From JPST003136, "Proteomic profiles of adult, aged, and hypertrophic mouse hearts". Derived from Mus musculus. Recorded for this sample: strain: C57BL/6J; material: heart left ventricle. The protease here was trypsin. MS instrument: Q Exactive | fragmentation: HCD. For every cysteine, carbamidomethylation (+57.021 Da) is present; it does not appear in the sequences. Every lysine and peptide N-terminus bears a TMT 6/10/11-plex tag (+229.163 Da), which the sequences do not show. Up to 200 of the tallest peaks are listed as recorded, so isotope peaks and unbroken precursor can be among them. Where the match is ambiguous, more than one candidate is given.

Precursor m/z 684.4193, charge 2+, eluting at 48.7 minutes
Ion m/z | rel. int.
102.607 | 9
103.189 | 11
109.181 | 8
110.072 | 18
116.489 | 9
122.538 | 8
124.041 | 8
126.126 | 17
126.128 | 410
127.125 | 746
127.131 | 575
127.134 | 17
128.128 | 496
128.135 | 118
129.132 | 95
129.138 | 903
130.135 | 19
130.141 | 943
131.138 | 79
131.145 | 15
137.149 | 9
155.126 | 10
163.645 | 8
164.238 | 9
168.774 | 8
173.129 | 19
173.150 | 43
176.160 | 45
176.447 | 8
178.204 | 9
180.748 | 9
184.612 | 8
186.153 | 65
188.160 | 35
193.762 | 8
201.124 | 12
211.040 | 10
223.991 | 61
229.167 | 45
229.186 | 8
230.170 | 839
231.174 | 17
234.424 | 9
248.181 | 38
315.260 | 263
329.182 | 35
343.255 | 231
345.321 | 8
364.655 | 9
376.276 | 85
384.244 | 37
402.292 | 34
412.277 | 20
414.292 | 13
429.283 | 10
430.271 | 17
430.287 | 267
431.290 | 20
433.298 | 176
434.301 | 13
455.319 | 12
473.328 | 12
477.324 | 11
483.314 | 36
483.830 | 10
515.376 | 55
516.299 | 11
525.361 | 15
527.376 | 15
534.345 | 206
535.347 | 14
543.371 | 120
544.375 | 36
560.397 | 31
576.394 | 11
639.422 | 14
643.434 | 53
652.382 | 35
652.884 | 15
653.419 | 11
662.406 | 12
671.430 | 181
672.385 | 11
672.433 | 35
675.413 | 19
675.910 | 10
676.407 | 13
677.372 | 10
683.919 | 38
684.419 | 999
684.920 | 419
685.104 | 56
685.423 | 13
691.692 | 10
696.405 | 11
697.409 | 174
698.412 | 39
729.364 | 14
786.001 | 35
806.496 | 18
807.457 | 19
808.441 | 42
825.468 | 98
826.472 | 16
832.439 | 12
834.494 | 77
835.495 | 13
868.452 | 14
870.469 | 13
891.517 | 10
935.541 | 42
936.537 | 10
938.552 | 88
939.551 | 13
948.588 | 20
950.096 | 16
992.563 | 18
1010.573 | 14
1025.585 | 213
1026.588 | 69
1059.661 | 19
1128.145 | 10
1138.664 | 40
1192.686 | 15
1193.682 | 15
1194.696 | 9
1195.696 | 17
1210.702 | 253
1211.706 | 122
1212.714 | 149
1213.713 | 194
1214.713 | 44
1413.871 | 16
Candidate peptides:
- ISLQYTGK: confident
Molecular formula: C57[13C]8H108N12[15N]2O17
Theoretical neutral mass: 1366.8226 Da
Share of listed intensity explained: 83%
Cleavages seen: 7 of 7
Protein: Titin (Ttn, A2ASS6)
Residues: 30883-30890
Taxon: Mus musculus
Fragment assignments: 126.13 -> reporter ion, 126.13 -> reporter ion, 127.13 -> reporter ion, 127.13 -> reporter ion, 127.13 -> reporter ion, 128.13 -> reporter ion, 128.14 -> reporter ion, 129.13 -> reporter ion, 129.14 -> reporter ion, 130.14 -> reporter ion, 130.14 -> reporter ion, 131.14 -> reporter ion, 131.15 -> reporter ion, 173.13 -> int(SL-CO), 201.12 -> int(SL), 230.17 -> whole tag, 231.17 -> whole tag 13C, 315.26 -> a1, 329.18 -> int(SLQ), 343.26 -> b1, 376.28 -> y1, 402.29 -> a2, 412.28 -> b2-H2O, 430.29 -> b2, 431.29 -> b2 13C, 433.30 -> y2, 434.30 -> y2 13C, 515.38 -> a3, 525.36 -> b3-H2O, 534.35 -> y3, 535.35 -> y3 13C, 543.37 -> b3, 544.38 -> b3 13C, 643.43 -> a4, 653.42 -> b4-H2O, 671.43 -> b4, 672.43 -> b4 13C, 675.41 -> prec-H2O²⁺, 675.91 -> prec-H2O²⁺ 13C, 676.41 -> prec-H2O²⁺ 13C2, 684.42 -> prec²⁺, 684.92 -> prec²⁺ 13C, 685.42 -> prec²⁺ 13C2, 697.41 -> y4, 698.41 -> y4 13C, 806.50 -> a5, 807.46 -> y5-H2O, 808.44 -> y5-NH3, 825.47 -> y5, 826.47 -> y5 13C, 834.49 -> b5, 835.50 -> b5 13C, 935.54 -> b6, 936.54 -> b6 13C, 938.55 -> y6, 939.55 -> y6 13C, 992.56 -> b7, 1025.59 -> y7, 1026.59 -> y7 13C